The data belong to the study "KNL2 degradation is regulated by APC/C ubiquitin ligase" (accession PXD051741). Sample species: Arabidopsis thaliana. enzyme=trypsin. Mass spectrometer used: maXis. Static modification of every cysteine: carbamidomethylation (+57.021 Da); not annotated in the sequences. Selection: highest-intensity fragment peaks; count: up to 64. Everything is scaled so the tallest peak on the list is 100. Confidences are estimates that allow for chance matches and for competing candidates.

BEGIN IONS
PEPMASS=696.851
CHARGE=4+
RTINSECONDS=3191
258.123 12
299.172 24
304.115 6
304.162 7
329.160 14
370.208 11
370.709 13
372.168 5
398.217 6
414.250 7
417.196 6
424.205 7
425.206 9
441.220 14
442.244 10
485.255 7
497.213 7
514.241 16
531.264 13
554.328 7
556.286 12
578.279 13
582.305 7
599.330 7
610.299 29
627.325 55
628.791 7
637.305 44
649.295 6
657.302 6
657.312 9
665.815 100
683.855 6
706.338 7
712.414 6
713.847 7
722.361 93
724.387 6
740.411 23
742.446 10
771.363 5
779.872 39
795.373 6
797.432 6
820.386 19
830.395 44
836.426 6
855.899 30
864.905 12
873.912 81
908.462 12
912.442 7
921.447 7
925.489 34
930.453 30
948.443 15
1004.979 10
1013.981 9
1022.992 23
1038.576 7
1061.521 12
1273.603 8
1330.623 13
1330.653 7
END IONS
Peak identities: 304.16: y2 +ER, 441.22: y3 +H, 578.28: y4 +H, 706.34: y5 +Q, 820.39: y6 +N, 948.44: y7 +Q, 1061.52: y8 +L, 531.26: y8(2+), 1273.60: y10 +PD, 637.31: y10(2+), 425.21: y10(3+), 1330.62: y11 +G, 665.82: y11(2+), 722.36: y12(2+) +L, 779.87: y13(2+) +D, 830.40: y14(2+) +T, 873.91: y15(2+) +S, 930.45: y16(2+) +L, 1022.99: y18(2+) +GQ, 258.12: b2 +WA, 329.16: b3 +A, 442.24: b4 +I, 556.29: b5 +N, 627.33: b6 +A, 740.41: b7 +I, 797.43: b8 +G, 925.49: b9 +Q, 1038.58: b10 +L, 628.79: y10-NH3(2+), 657.30: y11-NH3(2+), 713.85: y12-NH3(2+), 771.36: y13-NH3(2+), 864.91: y15-H2O(2+), 921.45: y16-H2O(2+), 1013.98: y18-H2O(2+), 610.30: b6-NH3, 908.46: b9-NH3, 414.25: a4, 599.33: a6, 712.41: a7, 299.17: AIN internal, 304.12: STD internal, 370.21: AAIN internal, 417.20: LSTD internal
Best match: WAAINAIGQLSTDLGPDLQNQHHER, 0.99
Modifications: none
Formula: C120H186N38O39
Intensity explained: 84%
Bonds covered: 21 of 24
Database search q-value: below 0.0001
Precursor neutral mass: 2783.375 Da